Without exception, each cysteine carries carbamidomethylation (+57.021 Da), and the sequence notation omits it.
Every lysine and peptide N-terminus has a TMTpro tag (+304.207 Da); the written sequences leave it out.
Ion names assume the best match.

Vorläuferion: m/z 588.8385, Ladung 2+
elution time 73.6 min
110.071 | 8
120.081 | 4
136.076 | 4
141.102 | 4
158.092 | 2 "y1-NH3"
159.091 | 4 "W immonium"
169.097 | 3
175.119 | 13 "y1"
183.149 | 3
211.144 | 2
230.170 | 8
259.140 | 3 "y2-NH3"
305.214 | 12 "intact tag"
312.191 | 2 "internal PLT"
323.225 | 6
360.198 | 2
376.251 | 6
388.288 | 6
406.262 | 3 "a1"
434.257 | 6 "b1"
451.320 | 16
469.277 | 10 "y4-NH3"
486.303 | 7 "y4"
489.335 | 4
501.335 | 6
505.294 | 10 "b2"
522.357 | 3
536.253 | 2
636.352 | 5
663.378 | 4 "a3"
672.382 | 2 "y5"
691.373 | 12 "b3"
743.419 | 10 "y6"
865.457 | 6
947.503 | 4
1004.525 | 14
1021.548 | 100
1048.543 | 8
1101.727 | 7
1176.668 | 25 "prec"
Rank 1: EAWPLTR
Match confidence: 99%
Modified residues: only the fixed ones; Molecular formula: C48[13C]7H86N12[15N]2O14; Theoretical neutral mass: 1175.6623 Da; Explained intensity: 35%; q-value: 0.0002; Order not shown by the fragments: P4-T6

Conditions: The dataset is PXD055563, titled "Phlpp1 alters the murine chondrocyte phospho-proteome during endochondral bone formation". Sampled organism(s): Mus musculus. The sample: material: chondrocytes; extract: total protein (unenriched); fraction: 05. Protein cleavage by trypsin. These spectra were measured on Orbitrap Fusion Lumos.